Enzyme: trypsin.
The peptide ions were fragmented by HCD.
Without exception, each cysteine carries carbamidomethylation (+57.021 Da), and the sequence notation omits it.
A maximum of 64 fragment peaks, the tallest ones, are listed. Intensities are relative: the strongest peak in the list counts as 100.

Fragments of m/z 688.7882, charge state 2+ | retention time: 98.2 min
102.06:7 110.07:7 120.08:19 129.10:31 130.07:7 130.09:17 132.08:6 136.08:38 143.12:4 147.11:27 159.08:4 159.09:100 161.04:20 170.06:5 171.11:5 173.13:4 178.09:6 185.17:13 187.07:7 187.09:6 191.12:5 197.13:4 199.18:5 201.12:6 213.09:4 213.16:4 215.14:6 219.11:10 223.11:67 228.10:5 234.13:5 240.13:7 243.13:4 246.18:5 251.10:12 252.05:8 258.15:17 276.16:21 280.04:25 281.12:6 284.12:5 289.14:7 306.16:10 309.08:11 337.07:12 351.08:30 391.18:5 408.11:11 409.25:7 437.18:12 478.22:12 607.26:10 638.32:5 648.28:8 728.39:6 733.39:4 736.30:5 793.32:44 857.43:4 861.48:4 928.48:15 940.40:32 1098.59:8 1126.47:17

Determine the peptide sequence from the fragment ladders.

The precursor ion at m/z 688.7882 carries charge 2+, so its neutral mass is 1375.562 Da.

y series read C-terminus first; origin at water plus a proton (19.018):
y1 147.11: +128.09 = K
y2 276.16: +129.05 = E
y3 391.18: +115.02 = D
y4 478.22: +87.04 = S
y5 607.26: +129.04 = E
y6 736.30: +129.04 = E
y7 793.32: +57.02 = G
y8 940.40: +147.08 = F
y9 1126.47: +186.07 = W
Difference between MH+ and the last y ion: 250.10 = a gap that may be S + Y (this step gives no order)

Reading the b ions from the N-terminus, with a proton (1.007) as the start:
b2 251.10: +250.09 = a gap that may be S + Y (this step gives no order)
b3 437.18: +186.08 = W

Reading, N- to C-terminus: [250.09]WFGEESDEK (unresolved stretches are given as masses).

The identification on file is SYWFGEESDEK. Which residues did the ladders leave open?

The gap of 250.09 is SY, calculated 250.095.
Peptide mass: 1375.557 Da (calculated).

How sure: confident, 99%
Matched peaks: 102.06 [Imm-E], 120.08 [Imm-F], 129.10 [y1-H2O], 130.09 [y1-NH3], 136.08 [Imm-Y], 147.11 [y1], 159.08 [GE-CO internal], 159.09 [Imm-W], 187.07 [GE internal], 223.11 [a2], 251.10 [b2], 258.15 [y2-H2O], 276.16 [y2], 391.18 [y3], 437.18 [b3], 478.22 [y4], 607.26 [y5], 736.30 [y6], 793.32 [y7], 940.40 [y8], 1126.47 [y9]